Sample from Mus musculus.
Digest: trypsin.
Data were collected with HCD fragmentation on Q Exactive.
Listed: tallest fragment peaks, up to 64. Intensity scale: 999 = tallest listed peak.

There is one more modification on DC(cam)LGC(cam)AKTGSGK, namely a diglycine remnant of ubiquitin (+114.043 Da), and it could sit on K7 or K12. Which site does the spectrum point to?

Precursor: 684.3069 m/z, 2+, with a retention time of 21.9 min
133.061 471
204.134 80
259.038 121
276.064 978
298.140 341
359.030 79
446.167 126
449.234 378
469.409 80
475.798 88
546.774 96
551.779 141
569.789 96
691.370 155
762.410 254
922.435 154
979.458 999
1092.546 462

The modification is located at K7, i.e. DC(cam)LGC(cam)AK(gg)TGSGK. ion(s): y_2 at 204.134 and y_5 at 449.234 | fits: K7 | does not fit: K12.

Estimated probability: 99%
Assigned peaks:
mz,ion
204.134,y_2
449.234,y_5
691.370,y_6
762.410,y_7
922.435,y_8
979.458,y_9
1092.546,y_10
546.774,y_10^2+
276.064,b_2
446.167,b_4